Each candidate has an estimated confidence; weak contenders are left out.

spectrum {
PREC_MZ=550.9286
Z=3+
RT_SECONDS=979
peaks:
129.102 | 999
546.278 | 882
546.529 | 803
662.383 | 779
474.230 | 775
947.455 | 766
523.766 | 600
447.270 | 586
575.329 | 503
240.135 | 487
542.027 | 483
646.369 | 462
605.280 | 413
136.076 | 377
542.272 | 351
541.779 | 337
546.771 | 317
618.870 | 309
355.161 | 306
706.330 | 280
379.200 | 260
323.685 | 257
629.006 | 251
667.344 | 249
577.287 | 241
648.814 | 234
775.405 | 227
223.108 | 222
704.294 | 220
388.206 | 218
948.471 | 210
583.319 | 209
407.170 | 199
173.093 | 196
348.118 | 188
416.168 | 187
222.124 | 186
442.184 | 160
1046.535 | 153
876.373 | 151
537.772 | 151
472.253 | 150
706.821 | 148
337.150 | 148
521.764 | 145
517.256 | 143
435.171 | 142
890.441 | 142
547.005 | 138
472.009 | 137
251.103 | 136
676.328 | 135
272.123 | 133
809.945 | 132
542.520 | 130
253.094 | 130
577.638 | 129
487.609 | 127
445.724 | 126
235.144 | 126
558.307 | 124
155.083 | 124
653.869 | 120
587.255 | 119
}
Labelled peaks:
| m/z | ion |
|---|---|
| 447.270 | y4 |
| 575.329 | y5 |
| 646.369 | y6 |
| 323.685 | y6(2+) |
| 775.405 | y7 |
| 388.206 | y7(2+) |
| 890.441 | y8 |
| 445.724 | y8(2+) |
| 947.455 | y9 |
| 474.230 | y9(2+) |
| 1046.535 | y10 |
| 523.766 | y10(2+) |
| 648.814 | y12(2+) |
| 706.330 | y13(2+) |
| 240.135 | b2 |
| 355.161 | b3 |
| 876.373 | b8 |
| 558.307 | y5-17 |
| 379.200 | y7-18(2+) |
| 222.124 | b2-18 |
| 223.108 | b2-17 |
| 337.150 | b3-18 |
| 587.255 | b5-18 |
| 251.103 | internal SY |
| 272.123 | internal VGD |
| 136.076 | immonium Y |
| 706.821 | y13(2+) M+1 |
| 948.471 | y9 M+1 |
Best match: [-17.0265]-QKDSYVGDEAQSKRG
Probability correct: 99%
Modifications: cyclisation to pyroglutamate on the N-terminus | Molecular formula: C68H107N21O27 | Calculated monoisotopic mass: 1649.7645 Da | Intensity explained: 46% | Cleavages seen: 9 of 14 | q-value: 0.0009 | Precursor neutral mass: 1649.764 Da | Stretches of unproven order: Q1-K2, S4-Y5, S12-G15

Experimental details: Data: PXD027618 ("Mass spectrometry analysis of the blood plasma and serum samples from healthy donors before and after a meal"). In terms of species, the sample is from Homo sapiens. Sample conditions: material: blood serum; clinical group: healthy; extract: endogenous peptides (below 10 kDa ultrafiltrate, C18 desalted). These are peptides measured without any protease digest. MS used: Q Exactive HF.